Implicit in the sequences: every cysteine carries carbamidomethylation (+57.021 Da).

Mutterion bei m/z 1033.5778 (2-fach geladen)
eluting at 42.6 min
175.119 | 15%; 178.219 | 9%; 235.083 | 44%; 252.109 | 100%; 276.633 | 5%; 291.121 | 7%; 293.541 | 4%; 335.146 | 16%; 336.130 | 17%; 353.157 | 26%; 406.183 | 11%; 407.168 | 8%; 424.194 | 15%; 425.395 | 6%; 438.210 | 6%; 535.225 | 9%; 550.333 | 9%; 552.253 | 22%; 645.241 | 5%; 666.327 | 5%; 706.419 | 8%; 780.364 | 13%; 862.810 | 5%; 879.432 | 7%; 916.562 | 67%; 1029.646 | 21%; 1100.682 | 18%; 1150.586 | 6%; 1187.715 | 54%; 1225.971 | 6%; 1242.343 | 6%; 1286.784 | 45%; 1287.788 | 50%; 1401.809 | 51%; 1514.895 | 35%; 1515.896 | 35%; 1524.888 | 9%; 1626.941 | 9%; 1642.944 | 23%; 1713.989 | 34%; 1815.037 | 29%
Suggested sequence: NHTAQLDVSALPLGVYVLR 99%
Elemental formula: C93H152N26O27 | Precursor mass error: +4.4 ppm | Explained intensity: 91% | Bond coverage: 13 of 18 | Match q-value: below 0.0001 | Protein: T9SS type A sorting domain-containing protein (Fjoh_3777, A5FDD4) | Position in protein: 1130-1148 | Residues the ladder does not order: N1-H2, P12-L13, G14-V15, Y16-L18
Assigned peaks: {"y1": 175.119, "b2-NH3": 235.083, "b2": 252.109, "b3-H2O": 335.146, "b3-NH3": 336.130, "b3": 353.157, "b4-H2O": 406.183, "b4-NH3": 407.168, "b4": 424.194, "int HTAQ": 438.210, "b5-NH3": 535.225, "y4": 550.333, "b5": 552.253, "y6": 706.419, "b7": 780.364, "b8": 879.432, "y8": 916.562, "y9": 1029.646, "y10": 1100.682, "b11": 1150.586, "y11": 1187.715, "y12": 1286.784, "y12 M+1": 1287.788, "y13": 1401.809, "y14": 1514.895, "y14 M+1": 1515.896, "y15": 1642.944, "y16": 1713.989, "y17": 1815.037}

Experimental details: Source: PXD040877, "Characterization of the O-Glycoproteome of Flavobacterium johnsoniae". The sample was obtained from Flavobacterium johnsoniae UW101. Experimental condition: strain: UW101; extract: SDS-PAGE gel bands, trypsin digest. Digested with trypsin. The experiment used Orbitrap Fusion Lumos as its mass spectrometer.